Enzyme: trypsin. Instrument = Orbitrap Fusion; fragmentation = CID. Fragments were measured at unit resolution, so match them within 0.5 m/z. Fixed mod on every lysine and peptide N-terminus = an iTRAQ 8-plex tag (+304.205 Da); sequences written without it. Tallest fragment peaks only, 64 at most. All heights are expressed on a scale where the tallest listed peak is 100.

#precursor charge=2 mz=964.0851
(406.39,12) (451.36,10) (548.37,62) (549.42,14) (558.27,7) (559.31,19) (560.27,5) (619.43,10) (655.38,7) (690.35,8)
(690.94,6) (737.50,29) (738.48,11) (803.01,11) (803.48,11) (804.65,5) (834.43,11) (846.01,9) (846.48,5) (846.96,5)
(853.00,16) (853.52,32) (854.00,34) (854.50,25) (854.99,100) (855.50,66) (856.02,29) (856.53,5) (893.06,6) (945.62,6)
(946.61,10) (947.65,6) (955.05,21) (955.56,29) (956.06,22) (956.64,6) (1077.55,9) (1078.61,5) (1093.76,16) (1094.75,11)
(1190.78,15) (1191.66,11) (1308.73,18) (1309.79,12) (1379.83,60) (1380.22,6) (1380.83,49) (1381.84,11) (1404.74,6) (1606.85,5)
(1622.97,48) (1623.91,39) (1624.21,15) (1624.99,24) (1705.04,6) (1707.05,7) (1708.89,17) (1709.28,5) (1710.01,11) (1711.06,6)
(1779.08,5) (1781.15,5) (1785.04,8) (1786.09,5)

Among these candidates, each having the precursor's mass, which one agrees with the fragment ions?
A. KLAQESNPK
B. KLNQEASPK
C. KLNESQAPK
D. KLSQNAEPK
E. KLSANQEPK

Candidate C, KLNESQAPK. Matched b and y ions stand at 8 for A, 8 for B, 12 for C, 8 for D and 8 for E.

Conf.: 0.98
Peaks accounted for: y1 at 451.36, y2 at 548.37, y3 at 619.43, y5 at 834.43, y7 at 1077.55, y8 at 1190.78, b1 at 737.50, b4 at 1093.76, b6 at 1308.73, b7 at 1379.83, y6-H2O at 945.62, b3-H2O at 946.61, precursor-H2O 2+ at 955.05, precursor-NH3 2+ at 956.06, y2 iso1 at 549.42, b1 iso1 at 738.48, y7 iso1 at 1078.61, b4 iso1 at 1094.75, y8 iso1 at 1191.66, b6 iso1 at 1309.79